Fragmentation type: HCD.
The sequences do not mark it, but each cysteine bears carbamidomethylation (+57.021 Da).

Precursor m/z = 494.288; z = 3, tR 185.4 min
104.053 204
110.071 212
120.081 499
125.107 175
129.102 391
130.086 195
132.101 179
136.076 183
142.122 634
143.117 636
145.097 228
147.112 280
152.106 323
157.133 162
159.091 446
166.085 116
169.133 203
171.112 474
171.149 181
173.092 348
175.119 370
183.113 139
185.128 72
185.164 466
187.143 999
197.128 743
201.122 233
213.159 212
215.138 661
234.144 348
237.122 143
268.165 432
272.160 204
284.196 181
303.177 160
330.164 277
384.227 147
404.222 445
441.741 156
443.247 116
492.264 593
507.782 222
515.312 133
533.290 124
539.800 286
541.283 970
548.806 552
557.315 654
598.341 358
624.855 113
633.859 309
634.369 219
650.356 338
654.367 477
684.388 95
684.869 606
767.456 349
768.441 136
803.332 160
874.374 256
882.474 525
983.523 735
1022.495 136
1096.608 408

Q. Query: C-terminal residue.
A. Arginine, i.e. R.

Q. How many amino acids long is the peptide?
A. It has 13 residues.

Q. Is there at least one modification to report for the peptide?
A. No, nothing to report.

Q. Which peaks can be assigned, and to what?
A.
175.119  y1 +R
303.177  y2 +Q
404.222  y3 +T
541.283  y4 +H
654.367  y5 +L
767.456  y6 +L
384.227  y6 2+
882.474  y7 +D
441.741  y7 2+
983.523  y8 +T
492.264  y8 2+
1096.608  y9 +L
548.806  y9 2+
598.341  y10 2+ +V
633.859  y11 2+ +A
684.388  y12 2+ +T
215.138  b2 +LT
539.800  y9-H2O 2+
624.855  y11-H2O 2+
197.128  b2-H2O
268.165  b3-H2O
187.143  a2
143.117  internal-AV-CO
145.097  internal-TA-CO
171.112  internal-AV
173.092  internal-TA
185.164  internal-VL-CO
213.159  internal-VL
272.160  internal-TAV
284.196  internal-AVL
330.164  internal-LTD
443.247  internal-LTDL
110.071  imm. H

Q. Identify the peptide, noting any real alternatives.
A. LTAVLTDLLHTQR - 0.99

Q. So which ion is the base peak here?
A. The peak at m/z 187.143 comes from a2, that is, the first 2 residues (LT), charge 1+, minus CO.

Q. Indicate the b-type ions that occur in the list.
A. b2.

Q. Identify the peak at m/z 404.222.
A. m/z 404.222 is y3: the last 3 residues (TQR), charge 1+.